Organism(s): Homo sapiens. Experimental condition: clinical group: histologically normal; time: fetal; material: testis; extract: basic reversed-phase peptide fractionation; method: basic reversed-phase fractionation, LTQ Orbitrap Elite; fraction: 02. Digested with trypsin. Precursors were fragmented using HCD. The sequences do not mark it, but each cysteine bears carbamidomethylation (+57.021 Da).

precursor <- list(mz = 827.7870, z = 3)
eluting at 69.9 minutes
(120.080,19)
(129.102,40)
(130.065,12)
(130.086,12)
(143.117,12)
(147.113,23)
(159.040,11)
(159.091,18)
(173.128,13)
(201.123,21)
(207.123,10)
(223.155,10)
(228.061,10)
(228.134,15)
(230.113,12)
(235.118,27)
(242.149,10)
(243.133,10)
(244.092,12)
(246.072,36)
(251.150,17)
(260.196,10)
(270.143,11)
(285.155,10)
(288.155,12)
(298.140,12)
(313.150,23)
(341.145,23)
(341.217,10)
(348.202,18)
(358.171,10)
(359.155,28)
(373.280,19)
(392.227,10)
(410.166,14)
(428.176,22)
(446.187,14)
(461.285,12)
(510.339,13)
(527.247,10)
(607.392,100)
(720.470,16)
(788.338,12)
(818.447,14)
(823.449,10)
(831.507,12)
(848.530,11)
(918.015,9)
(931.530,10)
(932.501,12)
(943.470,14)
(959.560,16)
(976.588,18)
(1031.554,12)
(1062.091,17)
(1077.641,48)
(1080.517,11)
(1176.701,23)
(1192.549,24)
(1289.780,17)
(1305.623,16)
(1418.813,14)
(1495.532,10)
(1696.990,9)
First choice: (carb)-DSLSVNEFKELVTQQLPHLLK
How sure: probable, 90%
Could also be: nothing close
Calculated mass: 2480.3275 Da | Intensity explained: 77% | Protein: Protein S100-A13 (S100A13, Q99584) | Stretches of unproven order: V5-E7, F8-K9
Peak labels:
immonium F	120.080
y1-H2O	129.102
y1-NH3	130.086
y1	147.113
b1	159.040
int. SL-CO	173.128
int. SL	201.123
int. PH-CO	207.123
int. HL-CO	223.155
b2-H2O	228.061
int. TQ	230.113
int. PH	235.118
int. QL	242.149
int. EL	243.133
int. NE	244.092
b2	246.072
int. HL	251.150
y2	260.196
int. SLS-H2O	270.143
int. SLS	288.155
b3-H2O	341.145
int. LPH	348.202
int. TQQ	358.171
b3	359.155
y3	373.280
b4-H2O	428.176
b4	446.187
int. LPHL	461.285
y4	510.339
b5-H2O	527.247
y5	607.392
y6	720.470
b7	788.338
y7-NH3	831.507
y7	848.530
y8-NH3	959.560
y8	976.588
y18++	1062.091
y9	1077.641
y10	1176.701
b10	1192.549
y11	1289.780
b11	1305.623
y12	1418.813